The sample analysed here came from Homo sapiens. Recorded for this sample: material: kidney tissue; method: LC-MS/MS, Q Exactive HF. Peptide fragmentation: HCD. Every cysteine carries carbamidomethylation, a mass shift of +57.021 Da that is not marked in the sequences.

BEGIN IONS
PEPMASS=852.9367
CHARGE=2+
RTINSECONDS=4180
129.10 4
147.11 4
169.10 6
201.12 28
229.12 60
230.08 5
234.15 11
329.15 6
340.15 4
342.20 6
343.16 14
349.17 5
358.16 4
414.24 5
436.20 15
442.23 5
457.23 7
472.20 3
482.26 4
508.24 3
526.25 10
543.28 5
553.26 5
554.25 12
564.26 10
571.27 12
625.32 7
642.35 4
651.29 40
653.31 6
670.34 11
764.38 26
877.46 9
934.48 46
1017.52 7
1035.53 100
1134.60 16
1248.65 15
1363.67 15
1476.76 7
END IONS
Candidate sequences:
1. VELDNVTGLLSQSDSK | 99%
Theoretical neutral mass: 1703.8578 Da | Precursor mass error: +0.6 ppm | Intensity explained: 94% | Organism: Homo sapiens | Observed mass: 1703.859 Da | Order not fixed by the main ion series: V1-E2
Peak assignments: y1 = 147.11; y2 = 234.15; y3 = 349.17; y4 = 436.20; y5 = 564.26; y6 = 651.29; y7 = 764.38; y8 = 877.46; y9 = 934.48; y10 = 1035.53; y11 = 1134.60; y12 = 1248.65; y13 = 1363.67; y14 = 1476.76; b2 = 229.12; b3 = 342.20; b4 = 457.23; b5 = 571.27; b6 = 670.34; y1-H2O = 129.10; y10-H2O = 1017.52; b5-H2O = 553.26; b5-NH3 = 554.25; b6-NH3 = 653.31; a2 = 201.12; a5 = 543.28; a6 = 642.35; int DN = 230.08; int DNV = 329.15; int ELD-H2O = 340.15; int LDN = 343.16; int ELD = 358.16; int LDNV = 442.23; int ELDN = 472.20